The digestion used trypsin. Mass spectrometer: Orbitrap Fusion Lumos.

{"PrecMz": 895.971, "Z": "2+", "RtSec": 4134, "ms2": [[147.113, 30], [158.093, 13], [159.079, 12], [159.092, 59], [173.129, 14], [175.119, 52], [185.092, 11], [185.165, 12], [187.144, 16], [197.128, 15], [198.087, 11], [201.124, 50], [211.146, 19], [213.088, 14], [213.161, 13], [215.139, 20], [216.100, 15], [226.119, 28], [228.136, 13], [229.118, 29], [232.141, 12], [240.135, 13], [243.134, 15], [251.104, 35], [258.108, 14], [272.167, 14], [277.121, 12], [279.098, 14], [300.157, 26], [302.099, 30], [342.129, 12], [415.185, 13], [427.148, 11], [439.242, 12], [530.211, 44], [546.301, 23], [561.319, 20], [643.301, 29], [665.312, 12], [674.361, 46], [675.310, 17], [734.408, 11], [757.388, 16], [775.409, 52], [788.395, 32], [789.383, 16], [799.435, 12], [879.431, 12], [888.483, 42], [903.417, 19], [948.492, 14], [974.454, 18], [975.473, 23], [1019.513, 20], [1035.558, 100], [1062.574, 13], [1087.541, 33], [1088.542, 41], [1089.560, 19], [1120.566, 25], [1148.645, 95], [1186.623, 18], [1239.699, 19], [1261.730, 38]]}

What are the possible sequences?
DIN[Deamidated]GEIIFLTGAGSGLGR
Reliability: very high, 98%
Other candidates: none close

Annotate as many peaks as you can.
158.093	y1-NH3
175.119	y1
187.144	internal-LT-CO
197.128	internal-LT-H2O
198.087	internal-AGS-H2O
201.124	a2
215.139	internal-LT
216.100	internal-AGS
228.136	internal-GLG
229.118	b2
232.141	y2
243.134	internal-EI
300.157	internal-GEI
302.099	internal-N[Deamidated]GE
415.185	internal-IN[Deamidated]GE
530.211	b5
546.301	y6
643.301	b6
674.361	y8
757.388	y9-H2O
775.409	y9
888.483	y10
1035.558	y11
1148.645	y12
1261.730	y13

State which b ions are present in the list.
b2, b5 and b6.

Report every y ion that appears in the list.
y1, y2, y6, y8, y9, y10, y11, y12 and y13.